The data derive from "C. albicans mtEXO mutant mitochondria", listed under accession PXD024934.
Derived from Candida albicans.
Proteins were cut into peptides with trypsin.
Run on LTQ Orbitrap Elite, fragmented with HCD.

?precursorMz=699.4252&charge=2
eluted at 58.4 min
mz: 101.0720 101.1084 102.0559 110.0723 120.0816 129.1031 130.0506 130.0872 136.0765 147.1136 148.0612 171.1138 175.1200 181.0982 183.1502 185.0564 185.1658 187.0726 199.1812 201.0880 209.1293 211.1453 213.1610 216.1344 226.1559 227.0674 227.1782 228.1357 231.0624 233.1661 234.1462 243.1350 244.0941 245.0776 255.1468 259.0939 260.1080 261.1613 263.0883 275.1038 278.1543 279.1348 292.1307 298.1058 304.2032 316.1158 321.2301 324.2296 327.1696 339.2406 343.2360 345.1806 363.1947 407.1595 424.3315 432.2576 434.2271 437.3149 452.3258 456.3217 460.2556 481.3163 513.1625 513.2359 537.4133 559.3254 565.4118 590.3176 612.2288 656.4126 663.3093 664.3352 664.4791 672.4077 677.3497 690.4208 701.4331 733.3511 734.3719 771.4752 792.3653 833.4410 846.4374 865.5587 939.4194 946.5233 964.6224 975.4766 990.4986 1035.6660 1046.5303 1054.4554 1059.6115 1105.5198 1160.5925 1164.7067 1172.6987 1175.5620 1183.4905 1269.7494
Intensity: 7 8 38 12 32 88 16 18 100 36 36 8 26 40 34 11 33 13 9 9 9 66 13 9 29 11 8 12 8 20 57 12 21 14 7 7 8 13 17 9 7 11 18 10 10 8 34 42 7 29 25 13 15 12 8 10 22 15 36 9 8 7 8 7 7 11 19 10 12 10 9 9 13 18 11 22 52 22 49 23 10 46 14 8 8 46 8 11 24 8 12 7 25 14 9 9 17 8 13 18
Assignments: 147.1136: y1, 234.1462: y2, 434.2271: y4, 590.3176: y6, 677.3497: y7, 734.3719: y8, 833.4410: y9, 946.5233: y10, 1059.6115: y11, 1172.6987: y12, 1269.7494: y13, 226.1559: b2, 339.2406: b3, 452.3258: b4, 565.4118: b5, 664.4791: b6, 865.5587: b9, 964.6224: b10, 1035.6660: b11, 1164.7067: b12, 129.1031: y1-H2O, 130.0872: y1-NH3, 216.1344: y2-H2O, 345.1806: y3-H2O, 209.1293: b2-NH3, 321.2301: b3-H2O, 101.1084: a1, 424.3315: a4, 537.4133: a5, 690.4208: p-H2O^2, 228.1357: internal GVA, 324.2296: internal PLI, 437.3149: internal PLII, 102.0559: Imm-E
Possible sequences:
- KPLIIVGSGVAESK, probability 99%
Elemental formula: C63H112N16O19
Calculated monoisotopic mass: 1396.8290 Da
Error: +4.9 ppm
Matched intensity: 43%
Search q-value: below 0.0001
Organism: Candida albicans
Order not shown by the fragments: none
Likely co-fragmented peptide: YQDPTQADSIMK [z=2] - 278.1543: y2, 292.1307: b2, 407.1595: b3, 664.3352: y6, 990.4986: y9, 1105.5198: y10